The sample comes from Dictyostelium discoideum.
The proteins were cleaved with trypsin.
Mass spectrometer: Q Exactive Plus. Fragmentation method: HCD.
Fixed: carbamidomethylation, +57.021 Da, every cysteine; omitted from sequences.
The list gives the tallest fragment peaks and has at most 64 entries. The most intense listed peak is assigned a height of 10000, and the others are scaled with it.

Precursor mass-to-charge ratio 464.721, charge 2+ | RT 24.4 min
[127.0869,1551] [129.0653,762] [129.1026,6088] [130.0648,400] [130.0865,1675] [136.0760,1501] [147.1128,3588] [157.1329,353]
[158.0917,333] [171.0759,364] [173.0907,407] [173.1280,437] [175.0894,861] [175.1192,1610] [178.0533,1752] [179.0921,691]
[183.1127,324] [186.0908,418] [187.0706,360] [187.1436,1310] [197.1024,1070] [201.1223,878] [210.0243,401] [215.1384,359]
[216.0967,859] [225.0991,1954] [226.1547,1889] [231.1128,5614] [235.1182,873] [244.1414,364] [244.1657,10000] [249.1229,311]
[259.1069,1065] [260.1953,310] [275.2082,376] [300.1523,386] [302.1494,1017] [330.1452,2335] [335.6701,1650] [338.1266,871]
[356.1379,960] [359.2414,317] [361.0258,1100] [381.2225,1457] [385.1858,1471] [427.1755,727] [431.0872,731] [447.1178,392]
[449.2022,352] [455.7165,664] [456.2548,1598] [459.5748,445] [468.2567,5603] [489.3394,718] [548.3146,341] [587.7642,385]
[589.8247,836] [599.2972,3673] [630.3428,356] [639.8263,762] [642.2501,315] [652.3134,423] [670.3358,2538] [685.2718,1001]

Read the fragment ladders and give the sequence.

Precursor neutral mass is 927.427 Da (m/z 464.721, charge state 2+).

The y series is read from the C-terminus and starts from water plus a proton (19.018):
y1 147.1128: +128.0950 = K
y2 244.1657: +97.0529 = P
y3 381.2225: +137.0568 = H
y4 468.2567: +87.0342 = S
y5 599.2972: +131.0405 = M
y6 670.3358: +71.0386 = A
From the last y ion up to MH+: 258.10 = a mass that would fit E + E

In the b series, reading runs from the N-terminus and begins at a proton (1.007):
b2 259.1069: +258.0996 = a mass that would fit E + E
b3 330.1452: +71.0383 = A
b(n) 685.2718: +355.1266 = a gap that this step does not resolve
From the last b ion to the whole peptide (MH+, less water): 225.15 = a gap (could be K + P, in either order)

So far the sequence reads [gap 258.0996]AMSHPK, with masses in place of the unread parts.

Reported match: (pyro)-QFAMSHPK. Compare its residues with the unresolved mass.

- (pyro)-QF: calculated 258.100, observed 258.0996
Total: 927.427 Da calculated, 927.427 Da from the precursor.

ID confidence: firm, 99%
Ion assignments: 129.10 y1-H2O | 130.09 y1-NH3 | 147.11 y1 | 197.10 int(SH-CO) | 225.10 int(SH) | 226.15 y2-H2O | 231.11 a2 | 235.12 int(HP) | 244.17 y2 | 259.11 b2 | 300.15 y5 2+ | 302.15 a3 | 330.15 b3 | 335.67 y6 2+ | 338.13 int(MSH-H2O) | 356.14 int(MSH) | 381.22 y3 | 427.18 int(AMSH) | 455.72 precursor-H2O 2+ | 468.26 y4 | 599.30 y5 | 670.34 y6 | 685.27 b6